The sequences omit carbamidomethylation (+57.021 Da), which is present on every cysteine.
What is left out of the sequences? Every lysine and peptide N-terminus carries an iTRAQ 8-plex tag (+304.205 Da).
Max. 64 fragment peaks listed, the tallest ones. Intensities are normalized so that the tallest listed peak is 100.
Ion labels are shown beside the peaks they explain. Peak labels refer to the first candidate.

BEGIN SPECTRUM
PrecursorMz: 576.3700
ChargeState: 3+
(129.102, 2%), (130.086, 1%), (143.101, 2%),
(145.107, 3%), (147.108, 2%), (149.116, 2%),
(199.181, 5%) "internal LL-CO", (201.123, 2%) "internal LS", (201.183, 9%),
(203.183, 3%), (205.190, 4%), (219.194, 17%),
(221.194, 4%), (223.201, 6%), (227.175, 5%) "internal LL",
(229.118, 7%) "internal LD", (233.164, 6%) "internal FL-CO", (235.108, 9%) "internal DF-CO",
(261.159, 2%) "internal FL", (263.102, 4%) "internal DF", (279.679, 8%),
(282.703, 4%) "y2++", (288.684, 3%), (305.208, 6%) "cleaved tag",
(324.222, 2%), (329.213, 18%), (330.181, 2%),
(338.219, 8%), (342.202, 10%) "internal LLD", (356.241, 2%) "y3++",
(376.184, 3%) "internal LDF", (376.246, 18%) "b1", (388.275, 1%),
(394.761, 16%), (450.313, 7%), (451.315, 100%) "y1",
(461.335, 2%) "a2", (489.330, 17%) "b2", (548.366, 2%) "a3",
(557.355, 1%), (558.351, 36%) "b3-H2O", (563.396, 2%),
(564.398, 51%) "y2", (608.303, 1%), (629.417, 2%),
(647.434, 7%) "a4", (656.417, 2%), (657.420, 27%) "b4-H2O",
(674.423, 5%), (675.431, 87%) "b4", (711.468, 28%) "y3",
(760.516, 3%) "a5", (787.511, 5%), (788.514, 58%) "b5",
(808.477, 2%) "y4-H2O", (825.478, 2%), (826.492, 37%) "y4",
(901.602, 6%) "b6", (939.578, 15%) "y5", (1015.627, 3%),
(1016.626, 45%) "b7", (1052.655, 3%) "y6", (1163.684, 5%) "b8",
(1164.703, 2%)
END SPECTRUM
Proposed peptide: ALSVLLDFLK (confidence 0.99)
Formula: C68[13C]14H139N17[15N]2O20 | Precursor error: +1.6 ppm | Protein match: 40S ribosomal protein S12 (PTTT1_LOCUS1961, A0A8J9SUL4) | Protein positions: 99-108 | Species: Phaeodactylum tricornutum | Measured neutral mass: 1726.088 Da

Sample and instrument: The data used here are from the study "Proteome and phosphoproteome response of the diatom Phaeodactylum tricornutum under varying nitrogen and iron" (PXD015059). The sample derives from Phaeodactylum tricornutum. Conditions of this sample: material: cells. The peptides result from digestion with trypsin. Measurements were performed with LTQ Orbitrap Velos as the instrument.